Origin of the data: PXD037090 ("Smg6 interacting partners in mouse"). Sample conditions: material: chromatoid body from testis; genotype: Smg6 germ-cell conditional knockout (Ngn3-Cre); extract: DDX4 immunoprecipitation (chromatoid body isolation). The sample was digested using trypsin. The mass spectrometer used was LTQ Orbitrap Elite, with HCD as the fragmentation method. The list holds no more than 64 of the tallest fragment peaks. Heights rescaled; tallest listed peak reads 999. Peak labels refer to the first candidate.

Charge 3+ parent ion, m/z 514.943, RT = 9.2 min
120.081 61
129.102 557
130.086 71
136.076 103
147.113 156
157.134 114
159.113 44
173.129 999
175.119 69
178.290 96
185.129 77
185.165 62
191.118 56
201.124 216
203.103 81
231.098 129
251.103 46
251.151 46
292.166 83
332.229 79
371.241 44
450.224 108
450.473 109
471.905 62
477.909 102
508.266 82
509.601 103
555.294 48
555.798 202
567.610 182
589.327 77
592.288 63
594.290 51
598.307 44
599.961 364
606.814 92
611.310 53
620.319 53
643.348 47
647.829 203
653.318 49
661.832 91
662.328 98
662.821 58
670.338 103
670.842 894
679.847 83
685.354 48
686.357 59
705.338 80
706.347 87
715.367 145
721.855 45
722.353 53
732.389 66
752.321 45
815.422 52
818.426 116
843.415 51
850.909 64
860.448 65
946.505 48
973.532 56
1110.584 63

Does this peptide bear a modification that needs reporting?
No.

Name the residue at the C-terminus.
Lysine (K).

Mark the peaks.
| m/z | ion |
|---|---|
| 147.113 | y1 |
| 732.389 | y6 |
| 860.448 | y7 |
| 973.532 | y8 |
| 679.847 | y11^2 |
| 715.367 | y12^2 |
| 185.129 | b2 |
| 129.102 | y1-H2O |
| 130.086 | y1-NH3 |
| 843.415 | y7-NH3 |
| 606.814 | y10-NH3^2 |
| 670.842 | y11-H2O^2 |
| 157.134 | a2 |

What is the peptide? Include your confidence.
LAEQQLQEEQAKK
P(correct): 99%

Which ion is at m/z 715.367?
What appears at m/z 715.367 is y12^2, namely the last 12 residues (AEQQLQEEQAKK), charge 2+.

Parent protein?
Inner centromere protein (Incenp, Q9WU62), residues 735 to 747.

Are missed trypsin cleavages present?
1: after K12.

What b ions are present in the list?
b2.